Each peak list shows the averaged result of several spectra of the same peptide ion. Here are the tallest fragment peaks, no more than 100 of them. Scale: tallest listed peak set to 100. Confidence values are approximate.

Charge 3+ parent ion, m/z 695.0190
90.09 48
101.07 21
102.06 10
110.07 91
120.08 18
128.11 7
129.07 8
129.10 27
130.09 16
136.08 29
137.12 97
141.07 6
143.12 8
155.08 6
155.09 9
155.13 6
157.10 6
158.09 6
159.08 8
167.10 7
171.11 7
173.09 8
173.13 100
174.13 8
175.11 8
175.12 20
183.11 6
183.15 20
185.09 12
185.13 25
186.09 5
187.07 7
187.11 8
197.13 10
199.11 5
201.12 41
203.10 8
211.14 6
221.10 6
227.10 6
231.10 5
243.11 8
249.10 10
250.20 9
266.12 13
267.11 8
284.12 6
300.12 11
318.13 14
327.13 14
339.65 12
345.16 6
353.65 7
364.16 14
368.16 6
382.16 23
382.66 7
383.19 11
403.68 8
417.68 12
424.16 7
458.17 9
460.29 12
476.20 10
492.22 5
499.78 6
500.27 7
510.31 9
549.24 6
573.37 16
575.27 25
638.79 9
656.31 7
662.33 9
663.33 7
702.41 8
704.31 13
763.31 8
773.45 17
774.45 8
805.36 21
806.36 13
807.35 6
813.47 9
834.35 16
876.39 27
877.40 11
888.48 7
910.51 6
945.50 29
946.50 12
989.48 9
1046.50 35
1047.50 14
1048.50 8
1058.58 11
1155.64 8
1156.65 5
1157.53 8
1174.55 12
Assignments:
201.12: b2 +SL
805.36: b7
1174.55: b11
638.79: b12²⁺ +T
662.33: y4-NH3
183.15: b2-H2O
173.13: a2
110.07: imm(H)
806.36: b7 13C
Peptide candidates: {"SLLKPEHQGLATEVM(cam)C(cam)R(cam)": "leaning, 70%"}

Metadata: Material from Escherichia coli was analysed. Fragmentation method: HCD. Fragment tolerance: 0.5 m/z.